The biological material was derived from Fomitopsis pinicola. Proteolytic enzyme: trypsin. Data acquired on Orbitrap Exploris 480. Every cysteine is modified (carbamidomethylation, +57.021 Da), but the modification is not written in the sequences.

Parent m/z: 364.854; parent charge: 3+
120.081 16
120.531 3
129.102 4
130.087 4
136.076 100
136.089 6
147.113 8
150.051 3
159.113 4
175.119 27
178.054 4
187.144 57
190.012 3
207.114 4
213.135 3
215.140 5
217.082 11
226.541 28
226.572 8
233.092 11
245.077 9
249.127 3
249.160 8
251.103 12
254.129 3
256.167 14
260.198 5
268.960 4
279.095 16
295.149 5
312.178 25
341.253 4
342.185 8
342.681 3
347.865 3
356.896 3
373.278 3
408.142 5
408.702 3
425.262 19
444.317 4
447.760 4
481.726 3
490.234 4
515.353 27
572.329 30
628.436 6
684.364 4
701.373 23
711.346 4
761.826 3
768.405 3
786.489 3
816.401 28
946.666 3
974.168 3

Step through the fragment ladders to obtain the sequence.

The precursor appears at m/z 364.854 with charge 3+; its neutral mass is 1091.540 Da.

y ladder as read from the C-terminus, with water plus a proton (19.018) as the base:
y1 175.119: +156.101 = R
y2 312.178: +137.059 = H
y3 425.262: +113.084 = L/I
y4 572.329: +147.067 = F
y5 701.373: +129.044 = E
y6 816.401: +115.028 = D
Mass difference, last y ion to MH+: 276.15 = perhaps L/I + Y (order unknown)

Sequence with mass gaps: [276.15 Da]DEFLHR. Leu and Ile weigh the same, so both are written L.

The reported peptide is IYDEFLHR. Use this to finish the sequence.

Gap 276.15 -> IY (276.147)
The peptide's calculated mass is 1091.540 Da.

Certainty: 99%
Fragment annotation: 136.08 -> immonium Y; 572.33 -> y4; 816.40 -> y6; 175.12 -> y1; 312.18 -> y2; 701.37 -> y5; 425.26 -> y3; 120.08 -> immonium F; 279.10 -> int. YD; 251.10 -> int. YD-CO; 217.08 -> int. DE-CO; 245.08 -> int. DE; 342.19 -> y5-H2O++; 249.16 -> a2; 295.15 -> y2-NH3; 408.14 -> int. YDE; 490.23 -> y7++; 213.14 -> y3++; 481.73 -> y7-NH3++; 408.70 -> y6++; 342.68 -> y5-NH3++